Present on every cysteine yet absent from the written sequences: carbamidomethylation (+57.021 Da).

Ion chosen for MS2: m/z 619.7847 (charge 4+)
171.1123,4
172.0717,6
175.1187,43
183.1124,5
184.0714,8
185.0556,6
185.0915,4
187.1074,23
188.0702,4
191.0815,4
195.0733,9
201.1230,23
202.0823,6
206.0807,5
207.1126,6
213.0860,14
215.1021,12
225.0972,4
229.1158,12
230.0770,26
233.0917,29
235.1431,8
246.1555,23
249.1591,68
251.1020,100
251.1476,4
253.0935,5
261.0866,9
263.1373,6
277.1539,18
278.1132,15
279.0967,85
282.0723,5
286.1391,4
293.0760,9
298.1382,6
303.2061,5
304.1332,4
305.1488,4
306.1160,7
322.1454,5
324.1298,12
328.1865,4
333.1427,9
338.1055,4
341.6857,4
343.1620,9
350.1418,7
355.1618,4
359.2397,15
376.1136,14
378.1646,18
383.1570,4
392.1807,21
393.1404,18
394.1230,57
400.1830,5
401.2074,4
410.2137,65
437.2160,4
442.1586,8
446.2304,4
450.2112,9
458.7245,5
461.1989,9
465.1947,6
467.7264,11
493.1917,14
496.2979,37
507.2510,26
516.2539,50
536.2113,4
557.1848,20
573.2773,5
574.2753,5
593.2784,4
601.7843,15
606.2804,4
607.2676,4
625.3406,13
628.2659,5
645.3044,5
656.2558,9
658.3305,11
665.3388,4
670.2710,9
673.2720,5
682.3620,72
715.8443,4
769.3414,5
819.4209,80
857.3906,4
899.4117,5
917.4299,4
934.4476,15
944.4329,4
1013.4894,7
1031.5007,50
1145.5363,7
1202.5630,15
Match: IYDYDVYNDLGNPDHGEHLAR 0.99
Modifications: none
Elemental formula: C109H154N30O37
Calculated mass: 2475.1091 Da
Precursor mass error: +0.2 ppm
Intensity explained: 83%
Bond coverage: 17 of 20
Neutral mass: 2475.110 Da
Peak assignments:
ion	m/z
internal LG	171.1123
internal GN	172.0717
y1	175.1187
internal PD-CO	185.0915
internal DV-CO	187.1074
internal DL-CO	201.1230
internal ND-CO	202.0823
internal PD	213.0860
internal DV	215.1021
internal DH-CO	225.0972
internal DL	229.1158
internal ND	230.0770
internal VY-CO	235.1431
y2	246.1555
a2	249.1591
internal YD-CO	251.1020
internal HL	251.1476
internal DH	253.0935
internal VY	263.1373
b2	277.1539
internal YN	278.1132
internal YD	279.0967
internal DLG	286.1391
internal HGE	324.1298
y6++	341.6857
internal NDL	343.1620
y3	359.2397
internal YDV	378.1646
b3	392.1807
internal YND	393.1404
internal DYD	394.1230
internal NDLG	400.1830
y7-H2O++	401.2074
y7++	410.2137
internal GEHL	437.2160
internal YDY	442.1586
y8-H2O++	458.7245
y8++	467.7264
internal DYDV	493.1917
y4	496.2979
y9-H2O++	507.2510
y9++	516.2539
internal PDHGE	536.2113
internal YDYD	557.1848
y10++	573.2773
y11-NH3++	593.2784
y11++	601.7843
y5	625.3406
y12++	658.3305
y6-NH3	665.3388
b5	670.2710
internal PDHGEH	673.2720
y6	682.3620
y13++	715.8443
b6	769.3414
y7	819.4209
y8	934.4476
y9-H2O	1013.4894
y9	1031.5007
y10	1145.5363
y11	1202.5630

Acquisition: Cleavage enzyme: trypsin. Acquired with HCD fragmentation.